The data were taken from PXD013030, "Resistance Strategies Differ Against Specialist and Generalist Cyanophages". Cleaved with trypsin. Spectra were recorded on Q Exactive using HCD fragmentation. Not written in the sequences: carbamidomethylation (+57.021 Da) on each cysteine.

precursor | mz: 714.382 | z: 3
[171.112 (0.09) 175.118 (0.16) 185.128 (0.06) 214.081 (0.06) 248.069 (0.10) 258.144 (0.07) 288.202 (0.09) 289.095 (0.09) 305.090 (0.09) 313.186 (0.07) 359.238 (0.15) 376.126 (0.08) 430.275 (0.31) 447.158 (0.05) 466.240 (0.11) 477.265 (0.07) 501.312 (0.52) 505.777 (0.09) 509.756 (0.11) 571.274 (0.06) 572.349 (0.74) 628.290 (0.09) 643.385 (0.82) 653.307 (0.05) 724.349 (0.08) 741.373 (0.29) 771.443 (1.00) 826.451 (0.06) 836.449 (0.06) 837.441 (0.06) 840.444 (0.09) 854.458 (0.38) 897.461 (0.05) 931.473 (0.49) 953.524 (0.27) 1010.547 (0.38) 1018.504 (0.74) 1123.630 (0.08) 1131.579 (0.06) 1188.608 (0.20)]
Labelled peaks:
- y9, 771.443
- y7, 643.385
- y6, 572.349
- y11, 1018.504
- y5, 501.312
- y10, 931.473
- b10, 1010.547
- b8, 854.458
- y4, 430.275
- b7, 741.373
- b9, 953.524
- y13, 1188.608
- y1, 175.118
- y3, 359.238
- y10^2, 466.240
- y11^2, 509.756
- internal SC, 248.069
- y2, 288.202
- internal CGA, 289.095
- b6, 628.290
- internal SCG, 305.090
- internal GL, 171.112
- b11, 1123.630
- internal SCGA, 376.126
- b7-NH3, 724.349
- b3, 313.186
- internal GIS, 258.144
- b2, 185.128
- b5, 571.274
- b8-H2O, 836.449
- y12, 1131.579
Interpretation: LAQEEGLLVGISCGAAAAAAIR - 0.99
Mods: only the fixed ones
Theoretical neutral mass: 2140.1310 Da
Matched intensity: 93%
Precursor neutral mass: 2140.124 Da
Order taken from the database: L1-A2, G14-A15